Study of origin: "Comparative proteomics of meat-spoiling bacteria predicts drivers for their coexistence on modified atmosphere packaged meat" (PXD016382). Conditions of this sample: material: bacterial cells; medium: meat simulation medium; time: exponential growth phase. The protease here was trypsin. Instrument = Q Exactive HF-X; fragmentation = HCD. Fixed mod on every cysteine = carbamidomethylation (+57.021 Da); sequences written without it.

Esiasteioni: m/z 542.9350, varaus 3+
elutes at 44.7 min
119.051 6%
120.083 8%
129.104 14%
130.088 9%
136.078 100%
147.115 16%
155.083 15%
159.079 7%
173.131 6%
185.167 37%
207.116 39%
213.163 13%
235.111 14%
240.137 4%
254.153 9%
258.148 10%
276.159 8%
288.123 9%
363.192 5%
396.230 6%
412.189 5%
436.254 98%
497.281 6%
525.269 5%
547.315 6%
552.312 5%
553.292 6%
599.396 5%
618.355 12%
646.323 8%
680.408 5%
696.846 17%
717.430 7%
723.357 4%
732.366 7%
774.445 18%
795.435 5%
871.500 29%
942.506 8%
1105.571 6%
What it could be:
#1 YATGEYFDKYIEK (confidence 99%)
Mods: none
Precursor mass error: +13.4 ppm
Bonds covered: 10 of 12
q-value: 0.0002
Taxon: Carnobacterium maltaromaticum
Precursor neutral mass: 1625.783 Da
Matched peaks: 136.078 -> Imm-Y, 207.116 -> a2, 696.846 -> y11++, 147.115 -> y1, 129.104 -> y1-H2O, 235.111 -> b2, 258.148 -> y2-H2O, 130.088 -> y1-NH3, 288.123 -> internal TGE, 942.506 -> y7, 646.323 -> y10++, 120.083 -> Imm-F, 276.159 -> y2, 159.079 -> internal TG, 732.366 -> y12++, 553.292 -> y8++, 1105.571 -> y8, 795.435 -> y6, 552.312 -> y4, 680.408 -> y5, 723.357 -> y12-H2O++
Probably mixed in: VLPGVAAISEK [z=2] - 213.163 -> b2, 363.192 -> y3, 547.315 -> y5, 618.355 -> y6, 774.445 -> y8, 871.500 -> y9